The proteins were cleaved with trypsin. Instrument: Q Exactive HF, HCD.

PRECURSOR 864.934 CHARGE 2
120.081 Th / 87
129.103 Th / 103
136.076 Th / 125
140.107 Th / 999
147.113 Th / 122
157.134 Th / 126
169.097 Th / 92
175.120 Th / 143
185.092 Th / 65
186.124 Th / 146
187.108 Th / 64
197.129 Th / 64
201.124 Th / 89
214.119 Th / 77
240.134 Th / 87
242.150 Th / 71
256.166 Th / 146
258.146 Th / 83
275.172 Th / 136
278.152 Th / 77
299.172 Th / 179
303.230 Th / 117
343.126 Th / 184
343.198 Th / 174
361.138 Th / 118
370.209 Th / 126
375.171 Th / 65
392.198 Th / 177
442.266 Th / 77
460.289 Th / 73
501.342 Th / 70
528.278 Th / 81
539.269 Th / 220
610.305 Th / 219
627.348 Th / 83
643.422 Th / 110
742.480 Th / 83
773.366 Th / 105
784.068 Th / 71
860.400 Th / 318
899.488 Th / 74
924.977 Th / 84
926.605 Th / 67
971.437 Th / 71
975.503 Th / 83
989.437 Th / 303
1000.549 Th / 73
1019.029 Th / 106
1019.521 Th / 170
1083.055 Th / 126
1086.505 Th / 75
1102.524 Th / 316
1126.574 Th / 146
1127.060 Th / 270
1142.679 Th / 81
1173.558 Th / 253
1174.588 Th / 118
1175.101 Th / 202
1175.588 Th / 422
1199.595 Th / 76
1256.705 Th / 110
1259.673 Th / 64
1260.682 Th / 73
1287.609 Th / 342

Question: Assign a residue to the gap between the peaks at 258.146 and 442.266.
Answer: The residue matching the gap of 184.120 is lysine (K) with propionylation, residue mass 184.121.

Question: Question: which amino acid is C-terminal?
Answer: The residue is lysine (K).

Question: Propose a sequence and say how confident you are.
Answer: VSAK[+56.0262]NALESYAFNMK (highly likely, 90%)

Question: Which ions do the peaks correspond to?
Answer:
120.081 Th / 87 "Imm-F"
129.103 Th / 103 "y1-H2O"
136.076 Th / 125 "Imm-Y"
140.107 Th / 999 "?"
147.113 Th / 122 "y1"
157.134 Th / 126 "?"
169.097 Th / 92 "b2-H2O"
175.120 Th / 143 "?"
185.092 Th / 65 "?"
186.124 Th / 146 "?"
187.108 Th / 64 "b2"
197.129 Th / 64 "?"
201.124 Th / 89 "?"
214.119 Th / 77 "?"
240.134 Th / 87 "b3-H2O"
242.150 Th / 71 "?"
256.166 Th / 146 "?"
258.146 Th / 83 "b3"
275.172 Th / 136 "?"
278.152 Th / 77 "y2"
299.172 Th / 179 "int NAL"
303.230 Th / 117 "?"
343.126 Th / 184 "?"
343.198 Th / 174 "int SAK[+56.0262]"
361.138 Th / 118 "?"
370.209 Th / 126 "int AK[+56.0262]N"
375.171 Th / 65 "y3-NH3"
392.198 Th / 177 "y3"
442.266 Th / 77 "b4"
460.289 Th / 73 "?"
501.342 Th / 70 "?"
528.278 Th / 81 "?"
539.269 Th / 220 "y4"
610.305 Th / 219 "y5"
627.348 Th / 83 "b6"
643.422 Th / 110 "?"
742.480 Th / 83 "?"
773.366 Th / 105 "y6"
784.068 Th / 71 "?"
860.400 Th / 318 "y7"
899.488 Th / 74 "?"
924.977 Th / 84 "?"
926.605 Th / 67 "?"
971.437 Th / 71 "y8-H2O"
975.503 Th / 83 "?"
989.437 Th / 303 "y8"
1000.549 Th / 73 "?"
1019.029 Th / 106 "?"
1019.521 Th / 170 "?"
1083.055 Th / 126 "?"
1086.505 Th / 75 "?"
1102.524 Th / 316 "y9"
1126.574 Th / 146 "?"
1127.060 Th / 270 "?"
1142.679 Th / 81 "?"
1173.558 Th / 253 "y10"
1174.588 Th / 118 "?"
1175.101 Th / 202 "?"
1175.588 Th / 422 "?"
1199.595 Th / 76 "?"
1256.705 Th / 110 "?"
1259.673 Th / 64 "?"
1260.682 Th / 73 "?"
1287.609 Th / 342 "y11"

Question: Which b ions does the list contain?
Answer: b2, b3, b4 and b6.